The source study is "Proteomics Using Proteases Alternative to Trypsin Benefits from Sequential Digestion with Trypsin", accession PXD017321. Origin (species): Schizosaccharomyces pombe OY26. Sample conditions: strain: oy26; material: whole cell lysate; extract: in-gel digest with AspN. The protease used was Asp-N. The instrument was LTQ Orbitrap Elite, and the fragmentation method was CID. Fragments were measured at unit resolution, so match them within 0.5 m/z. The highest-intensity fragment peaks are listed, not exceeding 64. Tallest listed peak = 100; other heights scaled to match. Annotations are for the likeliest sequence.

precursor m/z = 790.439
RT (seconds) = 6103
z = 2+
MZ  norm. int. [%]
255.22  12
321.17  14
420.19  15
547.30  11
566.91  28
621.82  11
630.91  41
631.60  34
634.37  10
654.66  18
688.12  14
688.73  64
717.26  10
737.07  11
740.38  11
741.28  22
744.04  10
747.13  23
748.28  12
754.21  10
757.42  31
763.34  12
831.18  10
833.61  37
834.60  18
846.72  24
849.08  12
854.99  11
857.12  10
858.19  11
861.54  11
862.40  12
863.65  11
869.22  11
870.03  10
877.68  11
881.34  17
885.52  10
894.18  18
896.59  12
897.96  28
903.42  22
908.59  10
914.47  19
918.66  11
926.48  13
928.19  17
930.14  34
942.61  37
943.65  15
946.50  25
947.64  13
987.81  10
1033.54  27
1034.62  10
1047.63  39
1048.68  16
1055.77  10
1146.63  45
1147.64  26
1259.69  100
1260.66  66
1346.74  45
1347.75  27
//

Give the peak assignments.
y3 321.17
y5 547.30
y6 634.37
y8 903.42
y10 1047.63
y12^2 654.66
b3 420.19
b7 833.61
b8 946.50
b9 1033.54
b10 1146.63
b11 1259.69
b12 1346.74
y8-H2O 885.52
b7 isotope 834.60
b8 isotope 947.64
b9 isotope 1034.62
y10 isotope 1048.68
b10 isotope 1147.64
b11 isotope 1260.66
b12 isotope 1347.75

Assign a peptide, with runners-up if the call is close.
- (+42.01)-TEFIGSRISLISKS, 99%

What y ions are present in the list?
y3, y5, y6, y8, y10 and y12.

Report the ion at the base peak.
The m/z 1259.69 peak is b11, meaning the first 11 residues (TEFIGSRISLI), charge 1+.